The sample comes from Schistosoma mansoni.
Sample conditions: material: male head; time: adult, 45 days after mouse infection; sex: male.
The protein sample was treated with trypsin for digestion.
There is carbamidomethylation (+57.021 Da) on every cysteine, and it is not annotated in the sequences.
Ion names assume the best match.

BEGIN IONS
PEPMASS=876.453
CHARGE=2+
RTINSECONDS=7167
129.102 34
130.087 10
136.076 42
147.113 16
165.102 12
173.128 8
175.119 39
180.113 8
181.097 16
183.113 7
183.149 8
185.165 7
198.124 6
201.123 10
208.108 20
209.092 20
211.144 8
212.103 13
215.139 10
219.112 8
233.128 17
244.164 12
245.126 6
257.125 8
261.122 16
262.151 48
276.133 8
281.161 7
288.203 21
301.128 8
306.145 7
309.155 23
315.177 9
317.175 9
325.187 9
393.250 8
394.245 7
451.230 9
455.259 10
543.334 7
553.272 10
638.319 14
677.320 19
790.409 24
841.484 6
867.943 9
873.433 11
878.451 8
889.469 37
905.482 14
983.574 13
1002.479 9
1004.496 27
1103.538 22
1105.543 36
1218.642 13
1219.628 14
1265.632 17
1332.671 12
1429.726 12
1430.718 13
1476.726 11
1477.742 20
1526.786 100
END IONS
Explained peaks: [(175.119, "y1+"), (262.151, "y2+"), (677.320, "y6+"), (790.409, "y7+"), (889.469, "y8+"), (1004.496, "y9+"), (1105.543, "y10+"), (553.272, "y10++"), (1218.642, "y11+"), (1332.671, "y12+"), (1429.726, "y13+"), (1526.786, "y14+"), (245.126, "y2-NH3+"), (208.108, "b2-H2O+"), (209.092, "b2-NH3+"), (306.145, "b3-NH3+"), (198.124, "a2+"), (867.943, "parent-NH3++"), (173.128, "IS-CO internal"), (183.113, "IS-H2O internal"), (201.123, "IS internal"), (212.103, "PN internal"), (215.139, "LT internal"), (309.155, "PPN internal"), (325.187, "PNL internal"), (1430.718, "y13+ 13C")]
Putative peptide: QPPPNLTDVISNVDSR, probability 0.99
Molecular formula: C74H122N22O27; Calculated mass: 1750.8850 Da; Share of listed intensity explained: 53%; Bond coverage: 11 of 15; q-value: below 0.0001; Protein: Charged multivesicular body protein 5 (A0A3Q0KC76); Organism: Schistosoma mansoni; Order not shown by the fragments: Q1-P2, S11-D14